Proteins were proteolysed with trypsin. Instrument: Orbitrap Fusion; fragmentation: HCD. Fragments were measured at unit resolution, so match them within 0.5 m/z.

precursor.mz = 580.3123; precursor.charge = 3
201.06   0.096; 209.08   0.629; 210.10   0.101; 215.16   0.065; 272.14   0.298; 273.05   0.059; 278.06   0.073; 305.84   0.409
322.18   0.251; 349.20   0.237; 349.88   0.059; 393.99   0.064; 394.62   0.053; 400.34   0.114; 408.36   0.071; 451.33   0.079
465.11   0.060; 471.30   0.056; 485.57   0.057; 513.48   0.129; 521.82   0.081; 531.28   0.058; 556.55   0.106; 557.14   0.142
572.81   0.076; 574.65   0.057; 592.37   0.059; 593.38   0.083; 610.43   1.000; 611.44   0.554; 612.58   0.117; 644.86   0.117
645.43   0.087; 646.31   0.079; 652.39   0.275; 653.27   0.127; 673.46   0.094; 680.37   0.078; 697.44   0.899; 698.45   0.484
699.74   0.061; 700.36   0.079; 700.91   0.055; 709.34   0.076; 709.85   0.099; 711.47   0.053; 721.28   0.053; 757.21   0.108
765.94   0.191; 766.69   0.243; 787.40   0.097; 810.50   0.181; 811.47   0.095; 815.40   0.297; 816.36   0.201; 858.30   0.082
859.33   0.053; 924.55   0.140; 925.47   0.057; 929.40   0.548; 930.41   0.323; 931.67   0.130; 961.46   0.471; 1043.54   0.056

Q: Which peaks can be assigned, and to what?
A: 209.08 [b_2]; 272.14 [y_2]; 305.84 [y_5^2]; 322.18 [b_3]; 349.20 [y_6^2]; 400.34 [y_3]; 408.36 [b_8^2]; 451.33 [b_4]; 465.11 [b_9^2]; 513.48 [y_4 or b_10-NH3^2]; 521.82 [b_10^2]; 572.81 [y_10^2]; 593.38 [y_5-NH3]; 610.43 [y_5]; 644.86 [y_12^2]; 652.39 [b_7]; 653.27 [b_7+i]; 680.37 [y_6-NH3]; 697.44 [y_6]; 698.45 [y_6+i]; 700.36 [y_13-H2O^2]; 709.85 [y_13^2]; 765.94 [y_14^2]; 810.50 [y_7]; 811.47 [y_7+i]; 815.40 [b_8]; 816.36 [b_8+i]; 924.55 [y_8]; 925.47 [y_8+i]; 929.40 [b_9]; 930.41 [b_9+i]

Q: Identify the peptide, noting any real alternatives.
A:
1. AHLESGGYNISPLKPR: almost certain, 99%

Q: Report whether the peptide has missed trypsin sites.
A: Missed sites: 0.

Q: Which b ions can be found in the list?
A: b2, b3, b4, b7, b8, b9 and b10.

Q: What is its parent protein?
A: Protein ENHANCED DISEASE RESISTANCE 2 (EDR2, F4JSE7), residues 329 to 344; the same sequence is also encoded elsewhere (other genes: 3).

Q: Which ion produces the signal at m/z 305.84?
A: At m/z 305.84: y_5^2, corresponding to the last 5 residues (PLKPR), charge 2+.